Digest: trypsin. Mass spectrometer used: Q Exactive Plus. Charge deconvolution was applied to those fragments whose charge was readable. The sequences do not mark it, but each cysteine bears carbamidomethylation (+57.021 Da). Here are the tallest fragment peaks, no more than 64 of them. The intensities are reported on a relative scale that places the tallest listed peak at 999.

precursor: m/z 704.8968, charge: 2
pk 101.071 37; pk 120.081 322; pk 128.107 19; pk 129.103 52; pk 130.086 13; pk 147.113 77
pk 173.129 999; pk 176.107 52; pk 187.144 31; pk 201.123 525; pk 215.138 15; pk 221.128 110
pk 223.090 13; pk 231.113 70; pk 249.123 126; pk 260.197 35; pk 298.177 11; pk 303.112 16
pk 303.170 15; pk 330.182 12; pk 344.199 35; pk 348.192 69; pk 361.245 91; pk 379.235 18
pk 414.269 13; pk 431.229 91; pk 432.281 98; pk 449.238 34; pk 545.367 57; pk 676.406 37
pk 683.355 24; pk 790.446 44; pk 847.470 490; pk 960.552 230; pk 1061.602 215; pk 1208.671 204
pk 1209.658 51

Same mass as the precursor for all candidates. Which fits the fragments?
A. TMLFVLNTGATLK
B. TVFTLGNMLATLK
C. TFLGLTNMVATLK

TVFTLGNMLATLK (B). How many b and y ions does each candidate match? 4 for A, 14 for B and 5 for C.

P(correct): 99%
What each peak is:
y1: 147.113
y2: 260.197
y3: 361.245
y4: 432.281
y5: 545.367
y6: 676.406
y7: 790.446
y8: 847.470
y9: 960.552
y10: 1061.602
y11: 1208.671
b2: 201.123
b3: 348.192
b4: 449.238
y1-18: 129.103
y1-17: 130.086
y4-18: 414.269
b3-18: 330.182
b4-18: 431.229
a2: 173.129
internal-TL-28: 187.144
internal-TL: 215.138
internal-FT-28: 221.128
internal-FT-18: 231.113
internal-FT: 249.123
internal-GNM: 303.112
immonium F: 120.081